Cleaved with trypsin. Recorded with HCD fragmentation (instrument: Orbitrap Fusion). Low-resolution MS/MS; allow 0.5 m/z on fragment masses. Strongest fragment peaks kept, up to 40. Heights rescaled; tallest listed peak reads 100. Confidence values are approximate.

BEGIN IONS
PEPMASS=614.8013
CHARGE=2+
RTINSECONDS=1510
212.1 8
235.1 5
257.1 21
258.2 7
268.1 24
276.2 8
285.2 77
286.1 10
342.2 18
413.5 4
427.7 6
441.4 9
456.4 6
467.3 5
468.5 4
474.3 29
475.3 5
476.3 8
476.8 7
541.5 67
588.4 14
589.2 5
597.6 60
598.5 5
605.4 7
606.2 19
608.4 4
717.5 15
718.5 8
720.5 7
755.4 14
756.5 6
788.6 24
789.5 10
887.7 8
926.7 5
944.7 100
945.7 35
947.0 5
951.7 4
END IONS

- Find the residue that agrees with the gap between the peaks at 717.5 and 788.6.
  The distance between the peaks is 71.1, which fits the residue mass of alanine (A), 71.0.

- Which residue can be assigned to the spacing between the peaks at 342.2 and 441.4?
  Observed difference: 99.2. Matching residue: valine (V). Residue mass: 99.1.

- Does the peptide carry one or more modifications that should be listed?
  None to report.

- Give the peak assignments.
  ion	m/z
y2	276.2
y4	474.3
y5	588.4
y6	717.5
y7	788.6
y8	887.7
y9	944.7
y10++	541.5
b2	285.2
b3	342.2
b4	441.4
b7	755.4
y4-H2O	456.4
y9-H2O	926.7
a2	257.1
a4	413.5
precursor-H2O++	606.2
y4 iso1	475.3
y5 iso1	589.2
y6 iso1	718.5
b7 iso1	756.5
y7 iso1	789.5
y9 iso1	945.7

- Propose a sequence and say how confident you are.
  FHGVAENPTEK (0.99)

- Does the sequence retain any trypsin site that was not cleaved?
  Missed sites: 0.

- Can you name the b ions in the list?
  b2, b3, b4 and b7.